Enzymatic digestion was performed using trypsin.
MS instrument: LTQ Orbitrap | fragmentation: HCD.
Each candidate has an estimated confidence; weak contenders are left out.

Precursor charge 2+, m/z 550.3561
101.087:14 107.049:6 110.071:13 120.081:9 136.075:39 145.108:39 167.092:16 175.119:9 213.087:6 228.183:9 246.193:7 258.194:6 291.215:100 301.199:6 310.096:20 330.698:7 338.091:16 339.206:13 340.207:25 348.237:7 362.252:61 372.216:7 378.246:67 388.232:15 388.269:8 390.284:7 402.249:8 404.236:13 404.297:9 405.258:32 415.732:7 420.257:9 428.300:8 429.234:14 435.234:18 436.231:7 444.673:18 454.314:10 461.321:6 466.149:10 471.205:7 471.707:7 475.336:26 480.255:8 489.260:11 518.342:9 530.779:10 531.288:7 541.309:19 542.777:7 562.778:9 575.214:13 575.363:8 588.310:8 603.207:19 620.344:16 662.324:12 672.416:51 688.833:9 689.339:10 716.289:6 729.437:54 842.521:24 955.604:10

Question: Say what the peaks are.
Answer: 145.11 = whole tag | 258.19 = b1 | 291.22 = y1 | 388.23 = y2-NH3 | 405.26 = y2 | 428.30 = b3 | 518.34 = y3 | 575.36 = y4 | 672.42 = y5 | 729.44 = y6 | 842.52 = y7

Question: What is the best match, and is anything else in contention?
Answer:
  [+144.1021]-ILGPGLNK[+144.1021] (0.99)

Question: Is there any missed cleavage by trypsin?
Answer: No site was missed.

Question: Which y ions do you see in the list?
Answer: y1, y2, y3, y4, y5, y6 and y7.

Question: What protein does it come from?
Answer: Large ribosomal subunit protein uL1 (RPL10A, P62906), residues 123 to 130.